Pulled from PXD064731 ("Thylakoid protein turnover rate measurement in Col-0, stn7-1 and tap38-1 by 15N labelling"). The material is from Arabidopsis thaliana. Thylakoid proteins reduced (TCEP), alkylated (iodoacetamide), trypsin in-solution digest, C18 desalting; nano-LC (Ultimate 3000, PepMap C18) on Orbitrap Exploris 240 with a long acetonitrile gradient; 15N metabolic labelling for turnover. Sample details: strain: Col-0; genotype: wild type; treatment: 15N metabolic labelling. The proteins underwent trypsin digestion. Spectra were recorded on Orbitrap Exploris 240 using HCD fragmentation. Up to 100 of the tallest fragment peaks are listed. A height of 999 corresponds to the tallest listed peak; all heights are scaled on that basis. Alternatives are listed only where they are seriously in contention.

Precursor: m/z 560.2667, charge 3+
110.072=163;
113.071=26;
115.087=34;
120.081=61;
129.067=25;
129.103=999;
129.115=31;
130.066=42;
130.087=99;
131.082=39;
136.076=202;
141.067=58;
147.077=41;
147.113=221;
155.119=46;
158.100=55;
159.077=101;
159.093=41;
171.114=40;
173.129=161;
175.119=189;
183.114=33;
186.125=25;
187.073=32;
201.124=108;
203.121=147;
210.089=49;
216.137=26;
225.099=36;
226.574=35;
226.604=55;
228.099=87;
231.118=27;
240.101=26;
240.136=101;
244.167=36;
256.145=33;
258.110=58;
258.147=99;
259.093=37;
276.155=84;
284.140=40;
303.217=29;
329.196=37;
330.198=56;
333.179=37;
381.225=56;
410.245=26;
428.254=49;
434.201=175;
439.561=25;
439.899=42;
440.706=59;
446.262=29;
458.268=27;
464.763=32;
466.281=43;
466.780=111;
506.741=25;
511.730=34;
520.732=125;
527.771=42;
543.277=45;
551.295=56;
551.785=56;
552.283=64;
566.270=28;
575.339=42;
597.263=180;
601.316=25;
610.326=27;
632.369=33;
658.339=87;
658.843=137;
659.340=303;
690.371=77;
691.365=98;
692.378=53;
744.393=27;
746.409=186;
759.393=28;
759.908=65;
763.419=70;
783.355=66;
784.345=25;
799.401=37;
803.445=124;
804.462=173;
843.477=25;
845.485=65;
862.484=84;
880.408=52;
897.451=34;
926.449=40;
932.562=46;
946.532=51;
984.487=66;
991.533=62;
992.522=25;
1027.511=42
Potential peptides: {"SKPTGPSGSPWYGSDR": "fair, 80%"}
Observed mass: 1677.778 Da
Peak labels: 136.076 (Y immonium); 175.119 (y1); 597.263 (y5); 434.201 (y4); 783.355 (y6); 440.706 (y7++); 551.295 (b6-NH3); 880.408 (y7); 159.093 (W immonium); 799.401 (b9); 129.115 (R immonium); 216.137 (b2)